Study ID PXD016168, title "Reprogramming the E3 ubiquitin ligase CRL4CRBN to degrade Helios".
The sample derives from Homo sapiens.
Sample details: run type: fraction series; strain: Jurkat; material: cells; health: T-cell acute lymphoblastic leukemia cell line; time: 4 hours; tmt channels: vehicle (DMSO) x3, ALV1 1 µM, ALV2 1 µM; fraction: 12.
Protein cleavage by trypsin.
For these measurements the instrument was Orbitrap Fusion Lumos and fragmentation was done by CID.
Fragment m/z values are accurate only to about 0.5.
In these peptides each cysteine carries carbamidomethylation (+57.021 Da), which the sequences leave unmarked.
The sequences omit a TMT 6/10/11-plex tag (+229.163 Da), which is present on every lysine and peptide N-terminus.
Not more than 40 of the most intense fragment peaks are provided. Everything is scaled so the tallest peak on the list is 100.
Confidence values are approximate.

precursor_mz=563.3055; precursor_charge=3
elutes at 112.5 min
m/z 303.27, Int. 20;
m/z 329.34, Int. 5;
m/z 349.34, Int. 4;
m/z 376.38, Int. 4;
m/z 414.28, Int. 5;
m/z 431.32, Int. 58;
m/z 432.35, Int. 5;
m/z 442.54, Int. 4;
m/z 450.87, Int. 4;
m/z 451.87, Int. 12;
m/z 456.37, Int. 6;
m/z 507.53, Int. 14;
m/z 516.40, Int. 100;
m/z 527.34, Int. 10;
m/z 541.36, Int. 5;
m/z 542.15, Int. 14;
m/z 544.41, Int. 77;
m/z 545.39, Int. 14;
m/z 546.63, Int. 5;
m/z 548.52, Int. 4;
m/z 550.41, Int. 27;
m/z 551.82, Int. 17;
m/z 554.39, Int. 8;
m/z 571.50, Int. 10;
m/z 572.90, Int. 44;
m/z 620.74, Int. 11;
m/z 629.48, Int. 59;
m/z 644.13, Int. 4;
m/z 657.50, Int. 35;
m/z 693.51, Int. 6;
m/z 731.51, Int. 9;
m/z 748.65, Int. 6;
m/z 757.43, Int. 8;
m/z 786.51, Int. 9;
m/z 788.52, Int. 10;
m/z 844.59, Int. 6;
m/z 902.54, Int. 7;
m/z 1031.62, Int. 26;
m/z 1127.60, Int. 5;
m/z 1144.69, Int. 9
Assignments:
m/z 516.40: b7²⁺
m/z 544.41: y4
m/z 629.48: b9²⁺
m/z 431.32: y3
m/z 572.90: b8²⁺
m/z 657.50: y5
m/z 550.41: y9-H2O²⁺
m/z 1031.62: b7
m/z 303.27: y2
m/z 545.39: y4 M+1
m/z 507.53: b7-H2O²⁺
m/z 451.87: b6²⁺
m/z 788.52: b5
m/z 527.34: y4-NH3
m/z 571.50: b3
m/z 731.51: b4
m/z 1144.69: b8
m/z 786.51: y6
m/z 554.39: b3-NH3
m/z 757.43: b11²⁺
m/z 902.54: b6
m/z 693.51: b10²⁺
m/z 456.37: b2
m/z 748.65: b11-H2O²⁺
m/z 1127.60: b8-NH3
m/z 414.28: y3-NH3
m/z 329.34: y5²⁺
m/z 432.35: y3 M+1
m/z 450.87: y7²⁺
Top candidate: LLDCGNELLQQR [confident]
Intensity explained: 89% | Protein match: RecQ-like DNA helicase BLM (BLM, P54132) | Position in protein: 393-404 | Taxon: Homo sapiens | Neutral mass: 1686.895 Da | Residues the ladder does not order: L1-L2